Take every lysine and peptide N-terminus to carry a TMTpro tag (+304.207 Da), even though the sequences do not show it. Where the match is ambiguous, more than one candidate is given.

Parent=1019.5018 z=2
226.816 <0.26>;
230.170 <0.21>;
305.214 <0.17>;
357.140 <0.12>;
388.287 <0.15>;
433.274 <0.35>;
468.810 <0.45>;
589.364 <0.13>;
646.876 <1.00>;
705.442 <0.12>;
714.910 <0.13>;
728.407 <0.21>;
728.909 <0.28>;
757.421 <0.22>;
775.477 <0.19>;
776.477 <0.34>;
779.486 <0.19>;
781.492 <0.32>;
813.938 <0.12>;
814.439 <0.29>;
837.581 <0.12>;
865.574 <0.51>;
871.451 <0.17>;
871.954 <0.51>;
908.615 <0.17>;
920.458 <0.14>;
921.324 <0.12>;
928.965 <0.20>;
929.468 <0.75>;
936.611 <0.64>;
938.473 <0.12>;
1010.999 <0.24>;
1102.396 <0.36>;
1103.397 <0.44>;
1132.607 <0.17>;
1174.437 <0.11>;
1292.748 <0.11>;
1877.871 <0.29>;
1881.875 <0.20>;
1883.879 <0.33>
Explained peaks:
- y10, 1102.396
- b1 +Q, 433.274
- b2 +K, 865.574
- b3 +A, 936.611
- b6^2 +PGS, 589.364
- b7 +D, 1292.748
- b7^2, 646.876
- b8^2 +Y, 728.407
- b10^2 +GN, 813.938
- b11^2 +D, 871.451
- b12^2 +D, 928.965
- b12-NH3^2, 920.458
- a2, 837.581
- a3, 908.615
- precursor-NH3^2, 1010.999
- internal-PGSD, 357.140
- cleaved tag, 305.214
- b8^2 iso1, 728.909
- y10 iso1, 1103.397
Candidate: QKAPGSDYGNDDY, very high, 99%
Formula: C76[13C]14H134N18[15N]4O31
Precursor error: -2.3 ppm
Intensity explained: 50%
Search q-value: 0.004
Protein: Putative septation protein SpoVG (spoVG, Q6MJH6)
Stretches of unproven order: P4-S6, G9-N10

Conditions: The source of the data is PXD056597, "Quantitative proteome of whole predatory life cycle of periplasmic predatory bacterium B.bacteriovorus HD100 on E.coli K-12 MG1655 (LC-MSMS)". Species: Bdellovibrio bacteriovorus HD100. The sample: strain: HD100 and K-12 MG1655; material: cell pellet; genotype: wild type; medium: Ca/HEPES buffer. Proteolytic enzyme: trypsin. Acquisition instrument: Orbitrap Fusion Lumos.